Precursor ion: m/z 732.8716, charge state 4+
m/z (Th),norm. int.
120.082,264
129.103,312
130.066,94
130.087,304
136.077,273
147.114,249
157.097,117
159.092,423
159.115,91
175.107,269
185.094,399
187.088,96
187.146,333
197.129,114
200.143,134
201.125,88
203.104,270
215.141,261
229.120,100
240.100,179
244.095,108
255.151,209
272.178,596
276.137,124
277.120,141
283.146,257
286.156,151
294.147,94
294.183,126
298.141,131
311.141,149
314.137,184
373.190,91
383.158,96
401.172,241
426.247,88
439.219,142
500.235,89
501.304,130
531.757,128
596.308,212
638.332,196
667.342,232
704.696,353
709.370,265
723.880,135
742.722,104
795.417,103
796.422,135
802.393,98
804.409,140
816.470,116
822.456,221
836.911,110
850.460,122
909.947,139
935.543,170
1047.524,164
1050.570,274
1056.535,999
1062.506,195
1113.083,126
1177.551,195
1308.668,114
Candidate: TTESVWIPTARPDALIN(deam)GSNHASSQFK
Confidence: fairly confident
Modified residues: deamidation on N17
Error: +5.4 ppm
Intensity explained: 52%
Cleavages seen: 9 of 26
Order not shown by the fragments: E3-W6, P8-N17, G18-N20, S23-Q25
Peak assignments:
y1+	147.11
y2+	294.18
y5+	596.31
y6+	667.34
y7+	804.41
y10+	1062.51
y10++	531.76
y20++	1056.54
y20+++	704.70
y21++	1113.08
b2+	203.10
y1-H2O+	129.10
y1-NH3+	130.09
y20-H2O++	1047.52
b2-H2O+	185.09
b3-H2O+	314.14
b4-H2O+	401.17
b5-H2O+	500.24
a2+	175.11
internal-IN(deam)-CO	201.13
internal-IN(deam)	229.12
internal-QF	276.14
internal-VW	286.16
internal-SVW	373.19
internal-PTAR	426.25
internal-PTARPD	638.33
F immonium	120.08
W immonium	159.09

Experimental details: Digested with trypsin. The instrument in this experiment was Orbitrap Fusion Lumos; ions were fragmented by HCD.